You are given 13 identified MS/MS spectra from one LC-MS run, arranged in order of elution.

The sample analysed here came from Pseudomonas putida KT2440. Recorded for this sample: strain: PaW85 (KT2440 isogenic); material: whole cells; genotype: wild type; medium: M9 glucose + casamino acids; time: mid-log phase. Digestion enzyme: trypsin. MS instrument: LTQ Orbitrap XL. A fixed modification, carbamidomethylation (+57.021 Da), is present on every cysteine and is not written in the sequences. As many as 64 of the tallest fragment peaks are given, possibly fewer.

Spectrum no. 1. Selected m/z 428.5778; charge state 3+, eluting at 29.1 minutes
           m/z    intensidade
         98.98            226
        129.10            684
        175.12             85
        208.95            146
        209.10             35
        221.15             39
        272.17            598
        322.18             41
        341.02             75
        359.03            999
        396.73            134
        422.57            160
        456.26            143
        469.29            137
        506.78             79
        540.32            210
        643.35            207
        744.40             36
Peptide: ARQLATGGKEPR, very likely
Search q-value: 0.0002; From protein: DNA-directed RNA polymerase subunit omega (rpoZ, Q88C82); Protein positions: 27-38; Taxon: Pseudomonas putida; Residues whose order the peaks leave open: A1-L4, G7-E10
Peak identities: 175.12 -> y1+ | 272.17 -> y2+ | 322.18 -> y6++ | 422.57 -> parent-H2O+++ | 456.26 -> y9-NH3++ | 469.29 -> b4+ | 506.78 -> b10++ | 540.32 -> b5+ | 643.35 -> y6+ | 744.40 -> y7+

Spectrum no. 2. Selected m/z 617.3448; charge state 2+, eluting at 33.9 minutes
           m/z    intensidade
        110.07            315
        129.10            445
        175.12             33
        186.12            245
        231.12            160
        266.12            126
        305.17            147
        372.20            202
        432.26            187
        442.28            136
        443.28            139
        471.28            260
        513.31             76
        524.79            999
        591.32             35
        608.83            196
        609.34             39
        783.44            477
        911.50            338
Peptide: GKHQGNVAPLGR, near certain
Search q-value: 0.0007; From protein: Polyphosphate kinase-2-related domain-containing protein (PP_1752, Q88M23); Protein positions: 241-252; Taxon: Pseudomonas putida; Residues whose order the peaks leave open: G1-K2, G5-V7, P9-G11
Peak identities: 110.07 -> H immonium | 175.12 -> y1+ | 186.12 -> b2+ | 266.12 -> int(HQ) | 305.17 -> b3-H2O+ | 442.28 -> y4+ | 513.31 -> y5+ | 524.79 -> y10++ | 608.83 -> parent-NH3++ | 783.44 -> y8+ | 911.50 -> y9+

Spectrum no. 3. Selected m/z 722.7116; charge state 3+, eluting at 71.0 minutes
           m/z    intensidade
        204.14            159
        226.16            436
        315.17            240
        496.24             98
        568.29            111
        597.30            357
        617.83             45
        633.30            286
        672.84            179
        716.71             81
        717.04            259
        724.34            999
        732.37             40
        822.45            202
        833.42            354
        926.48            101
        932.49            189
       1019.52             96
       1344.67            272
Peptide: KADGPQPKPTDVVTVHYEGK, near certain
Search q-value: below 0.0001; From protein: Peptidyl-prolyl cis-trans isomerase (fklB-II, Q88M60); Protein positions: 134-153; Taxon: Pseudomonas putida; Residues whose order the peaks leave open: A2-D3, G4-Q6, P7-K8, P9-D11, Y17-E18, G19-K20
Peak identities: 204.14 -> y2+ | 226.16 -> int(PK) | 315.17 -> b3+ | 496.24 -> y4+ | 568.29 -> b11++ | 597.30 -> b6+ | 617.83 -> b12++ | 633.30 -> y5+ | 672.84 -> y12++ | 716.71 -> parent-H2O+++ | 717.04 -> parent-NH3+++ | 732.37 -> y6+ | 822.45 -> b8+ | 833.42 -> y7+ | 926.48 -> y17++ | 932.49 -> y8+ | 1019.52 -> y19++ | 1344.67 -> y12+

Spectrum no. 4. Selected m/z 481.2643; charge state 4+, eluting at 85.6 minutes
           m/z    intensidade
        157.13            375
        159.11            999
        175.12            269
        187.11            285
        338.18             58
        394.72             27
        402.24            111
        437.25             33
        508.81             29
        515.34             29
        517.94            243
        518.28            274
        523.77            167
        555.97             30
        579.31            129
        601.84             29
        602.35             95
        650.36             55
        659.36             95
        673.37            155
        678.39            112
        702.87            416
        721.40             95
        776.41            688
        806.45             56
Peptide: SVAIFSDADRHALHVKR, very likely
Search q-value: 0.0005; From protein: Biotin carboxylase (pycA, Q88C36); Protein positions: 28-44; Taxon: Pseudomonas putida; Residues whose order the peaks leave open: S1-V2, A3-I4, A8-D9, R10-K16
Peak identities: 159.11 -> a2+ | 175.12 -> y1+ | 187.11 -> b2+ | 508.81 -> y8++ | 517.94 -> y13+++ | 518.28 -> y13+++ isotope | 579.31 -> y15+++ | 601.84 -> y10++ | 650.36 -> y11-H2O++ | 659.36 -> y11++ | 702.87 -> y12++ | 776.41 -> y13++

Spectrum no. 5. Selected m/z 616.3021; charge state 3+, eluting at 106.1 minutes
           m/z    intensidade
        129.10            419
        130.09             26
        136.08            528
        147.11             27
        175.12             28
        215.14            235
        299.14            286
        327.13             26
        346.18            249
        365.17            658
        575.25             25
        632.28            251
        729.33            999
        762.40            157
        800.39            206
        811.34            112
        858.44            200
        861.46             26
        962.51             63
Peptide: ELDGKIYGIEPGNDGNR, very likely
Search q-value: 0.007; From protein: Choline / betaine / carnitine ABC transporter-substrate binding protein (cbcX, Q88R38); Protein positions: 139-155; Taxon: Pseudomonas putida; Residues whose order the peaks leave open: E1-E10, N13-D14, G15-N16
Peak identities: 136.08 -> Y immonium | 175.12 -> y1+ | 215.14 -> a2+ | 346.18 -> y3+ | 365.17 -> y7++ | 575.25 -> y5+ | 632.28 -> y6+ | 729.33 -> y7+ | 858.44 -> b8-H2O+

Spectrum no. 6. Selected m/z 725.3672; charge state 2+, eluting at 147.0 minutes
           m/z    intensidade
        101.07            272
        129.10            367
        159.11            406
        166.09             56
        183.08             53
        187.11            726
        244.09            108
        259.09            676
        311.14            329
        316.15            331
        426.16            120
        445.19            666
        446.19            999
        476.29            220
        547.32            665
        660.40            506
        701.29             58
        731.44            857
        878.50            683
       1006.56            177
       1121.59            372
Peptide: EAQDQFAIASLTR, near certain
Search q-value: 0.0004; From protein: Acetyl-CoA acetyltransferase (PP_2215, Q88KS4); Protein positions: 178-190; Taxon: Pseudomonas putida; Residues whose order the peaks leave open: E1-Q3, S10-R13
Peak identities: 101.07 -> Q immonium | 183.08 -> b2-H2O+ | 244.09 -> int(QD) | 311.14 -> b3-H2O+ | 426.16 -> b4-H2O+ | 476.29 -> y4+ | 547.32 -> y5+ | 660.40 -> y6+ | 701.29 -> b6-H2O+ | 731.44 -> y7+ | 878.50 -> y8+ | 1006.56 -> y9+ | 1121.59 -> y10+

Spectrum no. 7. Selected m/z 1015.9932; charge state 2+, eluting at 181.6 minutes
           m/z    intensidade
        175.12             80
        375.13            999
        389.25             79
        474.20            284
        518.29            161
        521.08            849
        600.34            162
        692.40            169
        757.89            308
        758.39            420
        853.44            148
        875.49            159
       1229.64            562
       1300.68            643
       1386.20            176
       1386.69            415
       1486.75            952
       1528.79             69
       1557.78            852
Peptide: DMQVAGEAGNGEQLLETLR, very likely
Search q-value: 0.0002; From protein: DNA-binding response regulator UhpA (uhpA, Q88QS8); Protein positions: 26-44; Taxon: Pseudomonas putida; Residues whose order the peaks leave open: D1-Q3, G6-E7, G9-L15, T17-L18
Peak identities: 175.12 -> y1+ | 375.13 -> b3+ | 389.25 -> y3+ | 474.20 -> b4+ | 518.29 -> y4+ | 1229.64 -> y11+ | 1300.68 -> y12+ | 1486.75 -> y14+ | 1557.78 -> y15+

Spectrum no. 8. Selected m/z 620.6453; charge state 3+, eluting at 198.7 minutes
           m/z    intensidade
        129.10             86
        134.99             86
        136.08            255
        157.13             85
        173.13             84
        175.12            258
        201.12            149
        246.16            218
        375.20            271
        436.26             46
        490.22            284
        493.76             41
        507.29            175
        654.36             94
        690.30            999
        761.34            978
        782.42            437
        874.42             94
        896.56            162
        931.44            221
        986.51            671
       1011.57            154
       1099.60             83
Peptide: APPQLFQFGLAAEDEAR, near certain
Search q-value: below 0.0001; From protein: Lipoprotein (PP_1325, Q88N87); Protein positions: 351-367; Taxon: Pseudomonas putida; Residues whose order the peaks leave open: A1-L5, A12-E13
Peak identities: 175.12 -> y1+ | 246.16 -> y2+ | 375.20 -> y3+ | 436.26 -> int(PPQL) | 490.22 -> y4+ | 507.29 -> b5+ | 654.36 -> b6+ | 690.30 -> y6+ | 761.34 -> y7+ | 782.42 -> b7+ | 874.42 -> y8+ | 931.44 -> y9+ | 986.51 -> b9+ | 1099.60 -> b10+

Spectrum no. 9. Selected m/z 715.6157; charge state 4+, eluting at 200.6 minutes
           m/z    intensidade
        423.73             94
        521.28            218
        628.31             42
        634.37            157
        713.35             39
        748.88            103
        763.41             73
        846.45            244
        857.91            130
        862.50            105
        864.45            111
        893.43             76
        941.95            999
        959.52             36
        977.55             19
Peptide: HAVGGVLETLPASMAFLCPNVNSYRR, very likely
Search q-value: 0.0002; From protein: Glutamylpolyamine synthetase (spuI, Q88CJ6); Protein positions: 295-320; Taxon: Pseudomonas putida; Residues whose order the peaks leave open: H1-V6, S13-M14, F16-R26
Peak identities: 423.73 -> b9-H2O++ | 521.28 -> b6+ | 628.31 -> y16+++ | 634.37 -> b7+ | 713.35 -> y11++ | 748.88 -> y12++ | 763.41 -> b8+ | 846.45 -> b9-H2O+ | 857.91 -> y14++ | 864.45 -> b9+ | 893.43 -> y15++ | 941.95 -> y16++ | 959.52 -> b10-H2O+ | 977.55 -> b10+

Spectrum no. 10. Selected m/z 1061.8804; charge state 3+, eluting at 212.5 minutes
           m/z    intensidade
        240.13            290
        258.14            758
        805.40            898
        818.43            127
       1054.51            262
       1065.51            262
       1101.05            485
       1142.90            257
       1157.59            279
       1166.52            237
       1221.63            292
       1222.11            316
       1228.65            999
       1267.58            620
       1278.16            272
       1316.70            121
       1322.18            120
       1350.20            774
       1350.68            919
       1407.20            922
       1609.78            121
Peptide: GVTLNGSLQLADLERLCDPLSDNVGTVQAK, very likely
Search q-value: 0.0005; From protein: Large ribosomal RNA subunit accumulation protein YceD (PP_1910, Q88LM0); Protein positions: 19-48; Taxon: Pseudomonas putida; Residues whose order the peaks leave open: G1-T3, N5-S7, L8-Q9, A11-D18, P19-K30
Peak identities: 240.13 -> b3-H2O+ | 258.14 -> b3+ | 1101.05 -> y20++ | 1157.59 -> y21++ | 1228.65 -> y12+ | 1278.16 -> y23++ | 1407.20 -> y26++

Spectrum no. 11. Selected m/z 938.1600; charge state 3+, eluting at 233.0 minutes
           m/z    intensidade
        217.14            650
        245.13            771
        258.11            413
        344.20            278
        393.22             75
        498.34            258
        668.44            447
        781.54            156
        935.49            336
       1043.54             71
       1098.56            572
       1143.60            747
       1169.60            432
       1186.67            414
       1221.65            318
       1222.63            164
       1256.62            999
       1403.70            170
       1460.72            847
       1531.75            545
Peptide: AEGLGVSLFQSTHGCDATSLIGLPLIR, very likely
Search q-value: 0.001; From protein: 7-methyl-GTP pyrophosphatase (maf-2, Q88LM1); Protein positions: 153-179; Taxon: Pseudomonas putida; Residues whose order the peaks leave open: A1-G3, G5-V6, S7-L8, F9-L20, G22-L23, P24-R27
Peak identities: 258.11 -> b3+ | 498.34 -> y4+ | 668.44 -> y6+ | 781.54 -> y7+ | 1043.54 -> y19++ | 1143.60 -> y21++ | 1221.65 -> y23++
Probable second peptide in the scan: MIVAGFSAYSQVLDFAR, 2+, precursor 937.98. Ions: 245.13 -> b2+ | 344.20 -> b3+ | 935.49 -> y8+ | 1098.56 -> y9+ | 1169.60 -> y10+ | 1256.62 -> y11+ | 1403.70 -> y12+ | 1460.72 -> y13+ | 1531.75 -> y14+

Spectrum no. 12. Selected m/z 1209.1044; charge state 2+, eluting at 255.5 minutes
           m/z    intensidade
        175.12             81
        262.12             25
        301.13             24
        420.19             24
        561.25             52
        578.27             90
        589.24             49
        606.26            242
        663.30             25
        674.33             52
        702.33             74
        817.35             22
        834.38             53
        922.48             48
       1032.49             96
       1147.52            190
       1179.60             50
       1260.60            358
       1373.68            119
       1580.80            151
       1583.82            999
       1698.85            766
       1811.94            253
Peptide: ASFNWIDPLLLDQQLTEEER, near certain
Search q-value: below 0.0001; From protein: glutaryl-CoA dehydrogenase (ETF) (gcdH, Q88RH2); Protein positions: 5-24; Taxon: Pseudomonas putida; Residues whose order the peaks leave open: A1-N4, P8-L9, Q13-L15, T16-E19
Peak identities: 175.12 -> y1+ | 262.12 -> int(FN) | 301.13 -> int(NW) | 420.19 -> b4+ | 578.27 -> a5+ | 589.24 -> b5-NH3+ | 606.26 -> b5+ | 663.30 -> y5+ | 702.33 -> b6-NH3+ | 817.35 -> b7-NH3+ | 834.38 -> b7+ | 1032.49 -> y8+ | 1147.52 -> y9+ | 1260.60 -> y10+ | 1373.68 -> y11+ | 1583.82 -> y13+ | 1698.85 -> y14+ | 1811.94 -> y15+

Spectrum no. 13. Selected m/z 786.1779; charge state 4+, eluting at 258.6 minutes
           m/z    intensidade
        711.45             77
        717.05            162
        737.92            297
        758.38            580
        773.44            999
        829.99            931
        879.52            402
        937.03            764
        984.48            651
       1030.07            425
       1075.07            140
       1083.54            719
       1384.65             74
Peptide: MVERELPEVWDVLAEVIREHPVLLNR, very likely
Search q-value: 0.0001; From protein: DNA-directed RNA polymerase subunit beta' (rpoC, Q88QP1); Protein positions: 400-425; Taxon: Pseudomonas putida; Residues whose order the peaks leave open: M1-L6, P7-E8, E15-H20, P21-R26
Peak identities: 711.45 -> y6+ | 737.92 -> y12++ | 758.38 -> b6+ | 773.44 -> y13++ | 829.99 -> y14++ | 879.52 -> y15++ | 937.03 -> y16++ | 984.48 -> b8+ | 1030.07 -> y17++ | 1083.54 -> b9+ | 1384.65 -> b11+